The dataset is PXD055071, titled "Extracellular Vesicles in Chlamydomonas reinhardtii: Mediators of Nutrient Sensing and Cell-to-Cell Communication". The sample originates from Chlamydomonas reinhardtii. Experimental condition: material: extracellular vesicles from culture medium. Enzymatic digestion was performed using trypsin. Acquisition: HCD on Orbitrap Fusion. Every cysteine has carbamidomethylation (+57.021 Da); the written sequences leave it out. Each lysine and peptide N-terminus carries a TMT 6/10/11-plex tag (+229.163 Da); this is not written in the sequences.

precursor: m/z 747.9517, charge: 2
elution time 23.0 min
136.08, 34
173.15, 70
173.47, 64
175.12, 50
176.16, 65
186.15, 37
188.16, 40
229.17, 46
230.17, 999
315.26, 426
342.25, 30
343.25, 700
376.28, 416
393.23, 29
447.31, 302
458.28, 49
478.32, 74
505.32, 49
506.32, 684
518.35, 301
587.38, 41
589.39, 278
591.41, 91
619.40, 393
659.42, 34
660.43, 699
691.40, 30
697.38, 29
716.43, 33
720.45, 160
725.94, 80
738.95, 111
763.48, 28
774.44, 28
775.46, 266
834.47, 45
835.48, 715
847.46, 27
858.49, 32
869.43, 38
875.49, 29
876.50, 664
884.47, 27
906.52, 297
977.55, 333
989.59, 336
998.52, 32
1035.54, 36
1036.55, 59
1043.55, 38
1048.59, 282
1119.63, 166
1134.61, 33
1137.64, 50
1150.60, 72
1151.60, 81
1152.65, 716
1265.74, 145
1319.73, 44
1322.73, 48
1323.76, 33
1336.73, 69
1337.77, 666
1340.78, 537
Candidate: IYITDAAAAK
Certainty: 99%
Mods: only the fixed ones; Precursor error: +2.0 ppm; Share of listed intensity explained: 76%; Backbone bonds with an ion: 9 of 9; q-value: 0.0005; Measured neutral mass: 1493.889 Da; Order not fixed by the main ion series: none
Matched peaks: 376.28 [y1] | 447.31 [y2] | 518.35 [y3] | 589.39 [y4] | 660.43 [y5] | 775.46 [y6] | 876.50 [y7] | 989.59 [y8] | 1152.65 [y9] | 343.25 [b1] | 506.32 [b2] | 619.40 [b3] | 720.45 [b4] | 835.48 [b5] | 906.52 [b6] | 977.55 [b7] | 1048.59 [b8] | 1119.63 [b9] | 858.49 [y7-H2O] | 315.26 [a1] | 478.32 [a2] | 591.41 [a3] | 738.95 [parent-H2O++] | 136.08 [immonium Y] | 230.17 [tag ion]